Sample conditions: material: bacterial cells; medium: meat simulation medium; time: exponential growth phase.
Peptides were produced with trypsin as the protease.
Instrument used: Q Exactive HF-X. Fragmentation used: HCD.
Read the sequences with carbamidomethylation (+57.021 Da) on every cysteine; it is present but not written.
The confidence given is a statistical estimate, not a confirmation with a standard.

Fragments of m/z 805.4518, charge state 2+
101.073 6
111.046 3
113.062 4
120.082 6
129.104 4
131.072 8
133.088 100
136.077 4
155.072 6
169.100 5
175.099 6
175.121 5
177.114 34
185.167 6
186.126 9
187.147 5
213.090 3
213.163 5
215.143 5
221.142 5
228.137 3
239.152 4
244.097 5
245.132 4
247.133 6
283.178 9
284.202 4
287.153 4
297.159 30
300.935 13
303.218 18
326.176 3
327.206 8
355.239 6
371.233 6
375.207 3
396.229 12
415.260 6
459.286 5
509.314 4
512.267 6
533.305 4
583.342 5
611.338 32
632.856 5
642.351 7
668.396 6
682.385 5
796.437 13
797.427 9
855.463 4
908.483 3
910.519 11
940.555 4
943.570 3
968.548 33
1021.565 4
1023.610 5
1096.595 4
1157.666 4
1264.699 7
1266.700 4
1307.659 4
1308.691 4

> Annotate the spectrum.
968.548: b9; 611.338: b6; 297.159: internal PAQ; 796.437: p-H2O 2+; 396.229: internal PAQV; 642.351: y6; 1264.699: b12; 101.073: imm(Q); 512.267: b5; 247.133: y2; 120.082: imm(F); 632.856: b12 2+; 682.385: b13 2+; 583.342: a6; 509.314: internal PAQVL; 533.305: b10 2+; 855.463: b8; 940.555: a9; 375.207: b4

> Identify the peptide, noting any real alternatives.
GGFIHVPFIPAQVLD
How sure: very high
Also possible: none

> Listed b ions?
b4, b5, b6, b8, b9, b10, b12 and b13.

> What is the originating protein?
Pyrrolidone-carboxylate peptidase (pcp, A0AAW9JSJ0, Carnobacterium maltaromaticum), residues 161 to 175.

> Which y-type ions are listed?
y2 and y6.

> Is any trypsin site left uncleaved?
No.